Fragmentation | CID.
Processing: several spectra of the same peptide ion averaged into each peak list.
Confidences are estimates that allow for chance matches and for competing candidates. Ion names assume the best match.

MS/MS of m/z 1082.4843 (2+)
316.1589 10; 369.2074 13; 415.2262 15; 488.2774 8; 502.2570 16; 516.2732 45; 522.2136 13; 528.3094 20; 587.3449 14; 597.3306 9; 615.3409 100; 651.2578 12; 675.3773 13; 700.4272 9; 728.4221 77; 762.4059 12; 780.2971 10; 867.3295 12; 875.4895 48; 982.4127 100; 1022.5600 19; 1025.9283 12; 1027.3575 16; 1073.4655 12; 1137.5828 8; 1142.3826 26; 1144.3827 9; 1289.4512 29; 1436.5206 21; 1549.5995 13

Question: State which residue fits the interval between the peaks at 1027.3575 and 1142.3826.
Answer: Observed difference: 115.0251. Matching residue: aspartate (D). Residue mass: 115.0269.

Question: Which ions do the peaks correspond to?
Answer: 316.16 -> internal-PAF, 369.21 -> b4, 415.23 -> internal-PAFV, 488.28 -> a5, 516.27 -> b5, 522.21 -> y4, 528.31 -> internal-PAFVL, 587.34 -> a6, 597.33 -> b6-H2O, 615.34 -> b6, 651.26 -> y5, 675.38 -> internal-PAFVLF, 700.43 -> a7, 728.42 -> b7, 780.30 -> y6, 867.33 -> y7, 875.49 -> b8, 982.41 -> y16^2, 1022.56 -> b9, 1025.93 -> y17^2, 1027.36 -> y8, 1073.47 -> parent-H2O^2, 1137.58 -> b10, 1142.38 -> y9, 1289.45 -> y10, 1436.52 -> y11, 1549.60 -> y12

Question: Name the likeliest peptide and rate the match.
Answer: ISPAFVLFFDC[Carbamidomethyl]SEEDMEK
Certainty: 99%

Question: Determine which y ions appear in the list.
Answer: y4, y5, y6, y7, y8, y9, y10, y11, y12, y16 and y17.

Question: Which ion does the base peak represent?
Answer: The identity of the m/z 982.4127 peak is y16^2: the last 16 residues (PAFVLFFDCSEEDMEK), charge 2+.

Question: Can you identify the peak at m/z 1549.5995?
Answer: The ion observed at m/z 1549.5995 is y12. It represents the last 12 residues (LFFDCSEEDMEK), charge 1+.